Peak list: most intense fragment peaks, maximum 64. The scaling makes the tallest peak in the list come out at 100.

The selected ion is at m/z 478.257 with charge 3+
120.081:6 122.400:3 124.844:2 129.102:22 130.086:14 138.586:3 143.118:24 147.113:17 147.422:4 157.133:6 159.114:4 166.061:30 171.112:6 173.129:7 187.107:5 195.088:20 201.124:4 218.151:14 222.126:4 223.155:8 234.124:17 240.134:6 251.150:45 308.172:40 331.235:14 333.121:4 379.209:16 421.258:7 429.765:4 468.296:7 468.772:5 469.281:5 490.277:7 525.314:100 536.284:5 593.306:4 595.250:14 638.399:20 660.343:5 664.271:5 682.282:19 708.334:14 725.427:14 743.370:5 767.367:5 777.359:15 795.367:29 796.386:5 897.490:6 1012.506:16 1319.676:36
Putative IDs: {"IHGLN[Deamidated]GDSIGHLAK": 0.99}
Chemical formula: C62H101N19O20 | Calculated mass: 1431.7470 Da | Cleavages seen: 13 of 13 | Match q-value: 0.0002 | Order not fixed by the main ion series: none
Ion assignments: 147.11 [y1], 218.15 [y2], 331.24 [y3], 468.30 [y4], 525.31 [y5], 638.40 [y6], 725.43 [y7], 897.49 [y9], 1012.51 [y10], 1319.68 [y13], 660.34 [y13++], 251.15 [b2], 308.17 [b3], 421.26 [b4], 536.28 [b5], 593.31 [b6], 708.33 [b7], 795.37 [b8], 129.10 [y1-H2O], 130.09 [y1-NH3], 201.12 [y2-NH3], 777.36 [b8-H2O], 223.16 [a2], 767.37 [a8], 143.12 [GL-CO internal], 171.11 [GL internal], 195.09 [HG internal], 379.21 [GHLA internal]

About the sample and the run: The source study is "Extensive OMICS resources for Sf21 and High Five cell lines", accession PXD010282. Species in the dataset: Spodoptera frugiperda and Trichoplusia ni. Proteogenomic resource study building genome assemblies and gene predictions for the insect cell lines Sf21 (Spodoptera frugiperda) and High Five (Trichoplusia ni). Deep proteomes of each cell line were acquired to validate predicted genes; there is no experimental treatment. Conditions of this sample: strain: High Five; material: cells; extract: tryptic peptides, high pH reversed-phase prefractionated; method: MaxQuant Andromeda peak list, HCD FTMS. Digestion of the proteins employed trypsin. Processing: isotope clusters collapsed and converted to charge 1; other peaks left as measured.